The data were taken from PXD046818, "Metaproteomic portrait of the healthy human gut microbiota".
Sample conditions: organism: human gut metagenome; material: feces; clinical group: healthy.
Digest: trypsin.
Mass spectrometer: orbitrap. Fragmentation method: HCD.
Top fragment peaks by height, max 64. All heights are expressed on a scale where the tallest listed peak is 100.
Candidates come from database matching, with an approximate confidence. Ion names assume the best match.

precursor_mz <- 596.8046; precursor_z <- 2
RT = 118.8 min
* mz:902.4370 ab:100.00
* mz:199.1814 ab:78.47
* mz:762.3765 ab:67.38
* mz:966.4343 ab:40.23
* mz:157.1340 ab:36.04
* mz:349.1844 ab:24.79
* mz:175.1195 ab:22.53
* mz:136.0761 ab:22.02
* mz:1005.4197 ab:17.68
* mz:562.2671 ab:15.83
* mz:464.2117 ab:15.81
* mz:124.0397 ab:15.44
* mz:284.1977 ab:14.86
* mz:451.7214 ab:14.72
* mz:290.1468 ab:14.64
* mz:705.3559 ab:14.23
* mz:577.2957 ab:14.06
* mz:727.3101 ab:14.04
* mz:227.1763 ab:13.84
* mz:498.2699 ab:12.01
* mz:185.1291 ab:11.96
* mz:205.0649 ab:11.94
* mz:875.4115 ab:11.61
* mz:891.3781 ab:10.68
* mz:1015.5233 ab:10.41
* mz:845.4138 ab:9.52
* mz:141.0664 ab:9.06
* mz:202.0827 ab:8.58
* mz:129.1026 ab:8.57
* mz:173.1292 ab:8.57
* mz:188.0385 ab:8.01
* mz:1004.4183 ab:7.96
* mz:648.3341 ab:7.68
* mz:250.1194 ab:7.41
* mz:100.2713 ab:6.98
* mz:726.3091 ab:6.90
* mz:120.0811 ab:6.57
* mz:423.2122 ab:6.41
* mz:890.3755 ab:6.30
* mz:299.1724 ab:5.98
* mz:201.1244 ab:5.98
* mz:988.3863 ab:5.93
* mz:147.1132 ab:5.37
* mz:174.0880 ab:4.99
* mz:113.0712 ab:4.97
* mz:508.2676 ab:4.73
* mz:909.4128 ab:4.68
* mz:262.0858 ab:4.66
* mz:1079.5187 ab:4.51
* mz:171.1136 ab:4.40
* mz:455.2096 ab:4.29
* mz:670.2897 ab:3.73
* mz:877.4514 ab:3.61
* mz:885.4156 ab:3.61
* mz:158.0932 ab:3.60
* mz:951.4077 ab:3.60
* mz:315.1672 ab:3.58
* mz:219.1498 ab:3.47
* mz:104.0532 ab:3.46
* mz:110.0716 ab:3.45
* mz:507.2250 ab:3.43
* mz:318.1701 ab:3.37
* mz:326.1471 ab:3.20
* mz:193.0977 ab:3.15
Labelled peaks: 175.1195 y1 +R, 349.1844 y3 +SS, 464.2117 y4 +D, 577.2957 y5 +L, 648.3341 y6 +A, 705.3559 y7 +G, 762.3765 y8 +G, 909.4128 y9 +M(+15.99), 455.2096 y9(2+), 966.4343 y10 +G, 1079.5187 y11 +I, 227.1763 b2 +II, 284.1977 b3 +G, 158.0932 y1-NH3, 845.4138 y9-CH4SO, 423.2122 y9-CH4SO(2+), 902.4370 y10-CH4SO, 1015.5233 y11-CH4SO, 199.1814 a2, 262.0858 internal GM(+15.99)G, 299.1724 internal GGAL, 104.0532 immonium M
Top hit: IIGM(+15.99)GGALDSSR
How sure: very strong, 99%
Next best: n/a
PTMs: oxidation on M4
Molecular formula: C48H85N15O18S
Matched intensity: 56%
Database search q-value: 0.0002
Precursor neutral mass: 1191.595 Da